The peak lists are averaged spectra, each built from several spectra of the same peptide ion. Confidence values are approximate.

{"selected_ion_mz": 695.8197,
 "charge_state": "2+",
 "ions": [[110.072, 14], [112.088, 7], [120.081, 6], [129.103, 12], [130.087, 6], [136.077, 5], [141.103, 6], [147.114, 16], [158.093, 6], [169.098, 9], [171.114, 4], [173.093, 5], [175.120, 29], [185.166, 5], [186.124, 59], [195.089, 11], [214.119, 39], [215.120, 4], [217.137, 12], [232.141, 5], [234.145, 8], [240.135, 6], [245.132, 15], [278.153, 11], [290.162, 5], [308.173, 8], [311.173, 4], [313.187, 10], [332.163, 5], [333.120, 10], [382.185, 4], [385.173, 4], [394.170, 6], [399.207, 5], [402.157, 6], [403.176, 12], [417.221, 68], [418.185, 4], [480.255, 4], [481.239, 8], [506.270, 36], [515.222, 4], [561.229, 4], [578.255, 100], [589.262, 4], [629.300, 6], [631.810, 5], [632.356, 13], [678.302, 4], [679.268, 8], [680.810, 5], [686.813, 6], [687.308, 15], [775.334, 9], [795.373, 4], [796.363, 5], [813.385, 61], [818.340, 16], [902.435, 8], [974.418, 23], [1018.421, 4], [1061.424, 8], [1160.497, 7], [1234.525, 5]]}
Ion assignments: y1 +R 175.120 | y2 +G 232.141 | y4 +GQ 417.221 | y6 +PD 629.300 | y8 +PS 813.385 | y12^2 589.262 | b2 +NV 214.119 | b3 +V 313.187 | b6 +AGD[Cation:Na] 578.255 | b10 974.418 | y1-NH3 158.093 | y4-H2O 399.207 | y5-NH3 515.222 | y8-H2O 795.373 | y8-NH3 796.363 | y11-NH3 1061.424 | y12-NH3 1160.497 | b6-NH3 561.229 | a2 186.124 | precursor-H2O^2 686.813 | precursor-NH3^2 687.308 | int. VA 171.114 | R-NH3 immonium 112.088 | b2 13C 215.120
Assignment: NVVAGDPSPDGQGR + a sodium ion in place of a proton (+21.982 Da) (site open) - very strong

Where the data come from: Sample species: Escherichia coli. MS/MS fragmentation: HCD.